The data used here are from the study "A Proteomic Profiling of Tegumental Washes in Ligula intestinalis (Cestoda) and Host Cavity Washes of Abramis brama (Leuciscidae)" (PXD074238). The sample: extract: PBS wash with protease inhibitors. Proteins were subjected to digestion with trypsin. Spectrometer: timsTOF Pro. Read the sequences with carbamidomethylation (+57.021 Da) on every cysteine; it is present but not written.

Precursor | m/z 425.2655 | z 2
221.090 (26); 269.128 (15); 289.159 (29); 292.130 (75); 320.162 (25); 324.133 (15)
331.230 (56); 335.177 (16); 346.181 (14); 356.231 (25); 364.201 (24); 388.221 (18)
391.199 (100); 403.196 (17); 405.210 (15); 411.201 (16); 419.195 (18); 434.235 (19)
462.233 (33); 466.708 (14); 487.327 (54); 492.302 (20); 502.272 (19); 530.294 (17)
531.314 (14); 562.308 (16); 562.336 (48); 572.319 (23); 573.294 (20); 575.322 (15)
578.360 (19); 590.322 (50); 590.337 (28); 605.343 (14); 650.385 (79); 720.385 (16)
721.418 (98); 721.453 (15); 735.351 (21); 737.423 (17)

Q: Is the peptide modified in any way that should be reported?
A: No, none.

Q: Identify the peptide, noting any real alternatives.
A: KAYGVALK, 98%

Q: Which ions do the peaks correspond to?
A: 391.20: AYGV internal, 721.42: y7, 650.39: y6, 292.13: AYG internal, 331.23: y3, 487.33: y5, 562.34: a6, 590.34: b6, 320.16: YGV internal, 572.32: b6-H2O, 573.29: b6-NH3, 502.27: b5-NH3, 403.20: b4-NH3, 346.18: b3-NH3

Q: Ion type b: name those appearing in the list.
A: b6.

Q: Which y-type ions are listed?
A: y3, y5, y6 and y7.